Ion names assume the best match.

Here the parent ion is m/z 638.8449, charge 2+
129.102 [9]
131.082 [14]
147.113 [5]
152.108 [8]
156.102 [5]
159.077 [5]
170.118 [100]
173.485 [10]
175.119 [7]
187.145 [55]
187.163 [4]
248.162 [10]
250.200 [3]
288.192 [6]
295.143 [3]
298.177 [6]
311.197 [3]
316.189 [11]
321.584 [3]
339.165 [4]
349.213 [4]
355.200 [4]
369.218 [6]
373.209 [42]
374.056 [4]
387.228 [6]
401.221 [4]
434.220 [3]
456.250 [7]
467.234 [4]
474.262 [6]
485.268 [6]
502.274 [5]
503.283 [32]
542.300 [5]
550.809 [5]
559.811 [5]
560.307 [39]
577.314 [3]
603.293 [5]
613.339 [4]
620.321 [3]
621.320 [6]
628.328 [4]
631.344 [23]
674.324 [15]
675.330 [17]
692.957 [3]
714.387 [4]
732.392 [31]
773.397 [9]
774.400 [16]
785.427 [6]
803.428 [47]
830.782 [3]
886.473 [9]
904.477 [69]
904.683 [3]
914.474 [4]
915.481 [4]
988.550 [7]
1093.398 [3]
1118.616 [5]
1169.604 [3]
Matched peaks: {"y1 +K": 147.113, "y2 +T": 248.162, "y3 +T": 349.213, "y5 +PG": 503.283, "y6 +G": 560.307, "y7 +A": 631.344, "y8 +T": 732.392, "y9 +A": 803.428, "y10 +T": 904.477, "y11 +K(hib)": 1118.616, "y11^2": 559.811, "b2 +SA": 159.077, "b3 +K(hib)": 373.209, "b4 +T": 474.262, "b8": 774.400, "y1-H2O": 129.102, "y5-H2O": 485.268, "y6-H2O": 542.300, "y7-H2O": 613.339, "y8-H2O": 714.387, "y9-H2O": 785.427, "y10-H2O": 886.473, "y11-H2O^2": 550.809, "b3-H2O": 355.200, "b4-H2O": 456.250, "b6-H2O": 628.328, "a2": 131.082, "internal K(hib)T-CO": 288.192, "internal K(hib)T-H2O": 298.177, "internal K(hib)T": 316.189, "internal AK(hib)T-H2O": 369.218, "internal AK(hib)T": 387.228}
Plausible peptides:
1. SAK(hib)TATAGPGTTK | 90%
Chemical formula: C53H93N15O21
Mass error: +6.4 ppm
Share of listed intensity explained: 59%
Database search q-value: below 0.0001
Source protein: Microtubule-associated protein 1B (Map1b, P14873)
Residues: 2327-2339
Taxon: Mus musculus
Observed mass: 1275.675 Da

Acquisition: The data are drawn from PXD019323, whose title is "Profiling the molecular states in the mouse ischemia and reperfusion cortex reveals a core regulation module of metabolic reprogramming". Taxon: Mus musculus. The digest was prepared with trypsin. These are HCD spectra acquired on Q Exactive Plus.